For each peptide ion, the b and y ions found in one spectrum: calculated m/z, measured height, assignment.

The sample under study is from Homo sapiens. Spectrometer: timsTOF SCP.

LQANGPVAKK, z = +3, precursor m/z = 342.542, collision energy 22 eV
346.245:97.0% y3,
445.313:59.6% y4,
542.366:99.0% y5,
599.388:62.6% y6,
713.430:100.0% y7

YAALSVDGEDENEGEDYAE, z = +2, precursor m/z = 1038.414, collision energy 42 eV
219.098:63.5% y2,
235.108:56.3% b2,
306.145:82.0% b3,
382.161:94.1% y3,
419.229:100.0% b4,
497.188:21.2% y4,
506.261:71.2% b5,
605.329:71.2% b6,
626.230:36.0% y5,
683.252:58.1% y6,
720.356:26.6% b7,
777.378:28.4% b8,
812.294:27.9% y7,
906.420:36.9% b9,
926.337:91.5% y8,
1021.447:54.5% b10,
1055.380:11.3% y9,
1150.490:57.7% b11,
1170.407:41.4% y10,
1264.533:10.4% b12,
1356.471:4.5% y12,
1393.575:30.6% b13,
1450.597:27.0% b14,
1579.639:26.1% b15,
1694.666:17.6% b16

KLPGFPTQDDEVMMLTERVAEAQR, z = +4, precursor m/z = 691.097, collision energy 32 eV
121.597:6.4% b2(2+),
339.239:37.6% b3,
543.329:19.9% b5,
652.343:54.6% y11(2+),
664.330:75.9% b12(2+),
717.863:49.6% y12(2+),
741.429:39.0% b7,
767.397:25.5% y13(2+),
831.919:68.8% y14(2+),
851.913:100.0% b15(2+),
889.432:82.3% y15(2+),
946.946:68.8% y16(2+),
1010.975:63.1% y17(2+),
1327.653:46.1% b12

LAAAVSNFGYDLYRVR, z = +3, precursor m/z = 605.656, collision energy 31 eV
256.166:87.6% b3,
274.187:64.9% y2,
327.203:70.8% b4,
492.767:94.1% y7(2+),
594.812:86.9% y9(2+),
651.833:58.4% y10(2+),
695.349:100.0% y11(2+),
706.436:42.3% y5,
744.883:62.1% y12(2+),
780.402:86.1% y13(2+),
815.920:72.3% y14(2+),
851.439:91.3% y15(2+),
1041.548:24.1% y8

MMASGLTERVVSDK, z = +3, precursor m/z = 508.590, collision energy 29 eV
334.125:63.2% b3,
448.240:45.1% y4,
467.254:68.1% y8(2+),
552.306:100.0% y10(2+),
631.341:54.9% y12(2+),
696.861:74.3% y13(2+),
703.410:48.6% y6,
832.452:24.3% y7,
933.500:72.2% y8,
1046.584:59.7% y9

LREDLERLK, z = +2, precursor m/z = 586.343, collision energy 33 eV
399.235:64.9% b3,
416.298:46.5% y3,
514.262:100.0% b4,
545.341:36.0% y4,
627.346:43.8% b5,
658.425:73.7% y5,
756.389:57.9% b6,
773.452:65.8% y6,
902.494:83.3% y7

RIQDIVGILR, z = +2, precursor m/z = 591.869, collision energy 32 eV
513.278:100.0% b4,
626.362:83.0% b5,
670.461:76.0% y6,
725.430:79.0% b6,
782.452:78.0% b7,
785.488:81.0% y7,
895.536:77.0% b8,
1008.620:49.0% b9,
1026.631:70.0% y9

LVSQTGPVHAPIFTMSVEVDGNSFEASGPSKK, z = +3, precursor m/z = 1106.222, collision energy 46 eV
516.314:57.2% y5,
529.298:62.3% b5,
674.375:36.5% b13(2+),
674.383:100.0% y7,
803.426:23.9% y8,
947.990:48.4% b18(2+),
1347.742:37.7% b13,
1422.686:5.7% y14